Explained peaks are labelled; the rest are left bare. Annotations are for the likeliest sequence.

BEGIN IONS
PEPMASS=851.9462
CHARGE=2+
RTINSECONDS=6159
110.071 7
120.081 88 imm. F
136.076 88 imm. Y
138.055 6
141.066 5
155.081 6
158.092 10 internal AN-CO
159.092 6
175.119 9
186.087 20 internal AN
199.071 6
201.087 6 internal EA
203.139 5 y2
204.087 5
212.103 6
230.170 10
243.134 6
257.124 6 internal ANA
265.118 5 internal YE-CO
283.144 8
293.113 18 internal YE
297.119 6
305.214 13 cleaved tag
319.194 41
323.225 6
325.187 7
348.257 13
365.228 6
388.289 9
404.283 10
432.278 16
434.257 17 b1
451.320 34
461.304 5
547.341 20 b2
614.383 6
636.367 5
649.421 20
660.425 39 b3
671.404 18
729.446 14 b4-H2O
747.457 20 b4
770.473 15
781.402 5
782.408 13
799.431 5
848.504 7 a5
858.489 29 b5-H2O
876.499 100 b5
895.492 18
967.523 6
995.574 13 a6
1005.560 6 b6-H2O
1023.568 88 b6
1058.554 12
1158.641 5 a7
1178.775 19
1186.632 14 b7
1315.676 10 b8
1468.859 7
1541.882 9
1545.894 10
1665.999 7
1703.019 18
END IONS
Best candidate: [TMTpro]-ELLSEFYEANAL
Chance of being right: 99%
Calculated monoisotopic mass: 1701.8786 Da; Error: -0.4 ppm; Backbone bonds with an ion: 9 of 11; Protein: Protein RUFY3 (Rufy3, Q5FVJ0); Location: 188-199; Termini: one end was not made by the enzyme

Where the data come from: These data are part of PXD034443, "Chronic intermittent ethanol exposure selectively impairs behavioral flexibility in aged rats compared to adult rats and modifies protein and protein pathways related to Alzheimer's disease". The sample under study is from Rattus norvegicus. Sample details: material: hippocampus; time: young adult (8 weeks old at start); tmt mix: ethanol gavage and water gavage rats; fraction: 20. enzyme=trypsin. The instrument in this experiment was Q Exactive HF.